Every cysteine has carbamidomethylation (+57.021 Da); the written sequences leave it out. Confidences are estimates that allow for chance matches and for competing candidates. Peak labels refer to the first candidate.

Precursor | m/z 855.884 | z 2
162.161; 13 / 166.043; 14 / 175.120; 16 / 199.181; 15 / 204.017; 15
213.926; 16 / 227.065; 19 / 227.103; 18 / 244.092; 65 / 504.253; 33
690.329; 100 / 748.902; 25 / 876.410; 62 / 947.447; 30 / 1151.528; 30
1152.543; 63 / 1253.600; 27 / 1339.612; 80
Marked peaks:
175.120  y1
504.253  y5
690.329  y6
876.410  y7
947.447  y8
1151.528  y10
1339.612  y12
244.092  b2
227.065  b2-NH3
Potential peptides:
* DQQSTGFAWWSGNAR (99%)
PTMs: none
Formula: C75H103N23O24
Matched intensity: 68%
Observed mass: 1709.753 Da

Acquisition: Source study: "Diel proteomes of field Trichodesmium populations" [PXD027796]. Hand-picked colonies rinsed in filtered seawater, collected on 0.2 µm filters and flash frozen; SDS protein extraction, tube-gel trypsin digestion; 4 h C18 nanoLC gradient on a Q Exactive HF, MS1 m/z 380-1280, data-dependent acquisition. Experimental condition: organism: Trichodesmium; material: colonies of mixed morphology; setting: open ocean surface, subtropical Atlantic; extract: SDS protein extract, tryptic digest. Protease used: trypsin. The experiment used Q Exactive HF as its mass spectrometer.